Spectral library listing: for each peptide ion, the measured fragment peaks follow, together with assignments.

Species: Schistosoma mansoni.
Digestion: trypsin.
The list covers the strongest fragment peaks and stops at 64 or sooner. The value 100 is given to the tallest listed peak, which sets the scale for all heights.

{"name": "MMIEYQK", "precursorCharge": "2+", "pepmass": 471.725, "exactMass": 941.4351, "mz": [70.0657,72.0812,74.0603,84.0448,84.0810,86.0966,87.0555,101.0711,102.0551,104.0529,110.0712,120.0807,129.0658,129.1023,130.0861,136.0754,142.0683,143.1178,147.1128,149.0232,155.0814,159.1125,173.0921,173.1281,175.1186,181.0966,185.1646,187.0895,187.1440,190.0721,197.1275,201.1234,215.1389,217.1363,223.1665,229.1652,235.0918,240.1335,243.1331,245.1311,246.1551,247.1076,249.1592,257.1603,258.1436,263.0886,265.1165,272.1709,275.1015,275.1704,288.2026,292.1288,315.1758,317.1927,374.1738,387.2709,438.2361,457.2549,480.2567,500.3555,549.2660,567.2769,595.2825,680.3616], "ab": [32.2,28.8,8.7,18.7,36.3,100.0,4.4,14.1,10.2,57.1,26.3,54.0,4.6,41.4,15.3,83.6,17.5,4.5,21.9,16.9,7.5,9.3,7.3,14.8,36.5,8.8,8.3,44.3,4.3,8.9,3.6,6.1,8.9,10.5,3.7,3.8,21.6,6.8,18.2,6.0,4.3,3.8,15.9,9.3,19.0,5.4,3.6,11.4,6.3,9.4,6.6,13.4,6.7,5.8,6.1,33.1,14.3,3.9,15.6,12.3,4.0,8.1,8.7,10.5], "assignment": ["","","","immonium E-H2O","immonium K-NH3","immonium L/I","","immonium Q","immonium E","immonium M","","","","y1-H2O","y1-NH3","immonium Y","","","y1","","","","","","","","","","","","","","","","","","a2","","","","","","","y2-H2O","y2-NH3","b2","","","","y2","","","","","int. MIE","","y3","","","","y4-H2O","y4","","y5"]}
Chance of being right: 99%